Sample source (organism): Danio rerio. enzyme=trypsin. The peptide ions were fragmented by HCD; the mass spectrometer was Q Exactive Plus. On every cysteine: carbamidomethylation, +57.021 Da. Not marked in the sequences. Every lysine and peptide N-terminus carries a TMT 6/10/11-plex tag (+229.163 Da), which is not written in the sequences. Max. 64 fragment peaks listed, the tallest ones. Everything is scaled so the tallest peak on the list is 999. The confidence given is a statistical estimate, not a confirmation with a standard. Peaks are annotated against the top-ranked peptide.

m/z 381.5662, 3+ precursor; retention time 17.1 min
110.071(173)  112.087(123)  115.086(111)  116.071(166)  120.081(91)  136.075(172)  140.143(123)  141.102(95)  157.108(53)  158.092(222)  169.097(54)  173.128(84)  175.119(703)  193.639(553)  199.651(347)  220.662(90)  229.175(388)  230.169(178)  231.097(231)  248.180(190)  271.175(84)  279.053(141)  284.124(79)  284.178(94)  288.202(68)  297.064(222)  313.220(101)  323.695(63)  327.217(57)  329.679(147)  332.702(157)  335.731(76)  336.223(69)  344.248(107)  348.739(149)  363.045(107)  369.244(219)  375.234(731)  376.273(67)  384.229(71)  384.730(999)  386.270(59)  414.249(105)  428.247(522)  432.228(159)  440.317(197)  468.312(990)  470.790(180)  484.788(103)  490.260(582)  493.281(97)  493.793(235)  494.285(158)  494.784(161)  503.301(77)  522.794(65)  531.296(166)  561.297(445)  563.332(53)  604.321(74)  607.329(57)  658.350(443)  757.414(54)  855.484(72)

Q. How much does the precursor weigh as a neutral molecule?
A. 1141.677 Da, from (m/z − 1.00728) × 3.

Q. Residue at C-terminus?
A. R = arginine.

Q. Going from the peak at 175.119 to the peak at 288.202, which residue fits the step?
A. The step is 113.083; leucine or isoleucine (L/I) has residue mass 113.084 and matches it.

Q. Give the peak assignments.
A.
  175.119 y_1 +R
  288.202 y_2 +L
  375.234 y_3 +S
  490.260 y_4 +D
  561.297 y_5 +A
  658.350 y_6 +P
  329.679 y_6²⁺
  757.414 y_7 +V
  386.270 b_1 +R
  193.639 b_1²⁺
  327.217 b_4²⁺ +VPA
  384.730 b_5²⁺ +D
  855.484 b_6 +S
  428.247 b_6²⁺
  484.788 b_7²⁺ +L
  157.108 y_1-H2O
  158.092 y_1-NH3
  271.175 y_2-NH3
  468.312 b_2-NH3
  141.102 int PA-CO
  169.097 int PA
  284.124 int PAD
  112.087 R-NH3 immonium
  230.169 tag ion

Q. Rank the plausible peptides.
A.
#1 RVPADSLR [99%]

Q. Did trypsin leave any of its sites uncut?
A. The enzyme failed to cut after R1, giving a count of 1.

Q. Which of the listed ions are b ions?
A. b1, b4, b5, b6 and b7.

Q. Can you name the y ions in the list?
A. y1, y2, y3, y4, y5, y6 and y7.